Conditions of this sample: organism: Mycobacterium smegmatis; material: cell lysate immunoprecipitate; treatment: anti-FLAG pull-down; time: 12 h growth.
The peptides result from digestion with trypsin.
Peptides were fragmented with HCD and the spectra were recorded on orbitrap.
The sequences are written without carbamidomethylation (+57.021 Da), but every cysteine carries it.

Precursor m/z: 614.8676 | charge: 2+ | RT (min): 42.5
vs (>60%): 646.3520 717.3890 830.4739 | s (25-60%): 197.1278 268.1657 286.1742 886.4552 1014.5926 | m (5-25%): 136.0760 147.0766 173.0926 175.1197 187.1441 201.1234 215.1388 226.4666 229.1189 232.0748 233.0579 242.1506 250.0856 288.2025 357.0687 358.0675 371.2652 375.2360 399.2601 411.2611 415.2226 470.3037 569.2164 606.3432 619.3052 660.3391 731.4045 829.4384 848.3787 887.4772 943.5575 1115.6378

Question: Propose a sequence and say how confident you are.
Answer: ITALLAGVDSIR
Confidence: confident

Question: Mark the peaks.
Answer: 173.0926 -> int. TA; 175.1197 -> y1+; 187.1441 -> a2+; 197.1278 -> b2-H2O+; 201.1234 -> int. SI; 215.1388 -> b2+; 242.1506 -> int. LAG; 268.1657 -> b3-H2O+; 286.1742 -> b3+; 288.2025 -> y2+; 371.2652 -> a4+; 375.2360 -> y3+; 399.2601 -> b4+; 646.3520 -> y6+; 717.3890 -> y7+; 830.4739 -> y8+; 943.5575 -> y9+; 1014.5926 -> y10+; 1115.6378 -> y11+

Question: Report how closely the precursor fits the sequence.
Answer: That is an error of +1.6 ppm, since the calculated m/z is 614.8666.

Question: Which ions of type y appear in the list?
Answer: y1, y2, y3, y6, y7, y8, y9, y10 and y11.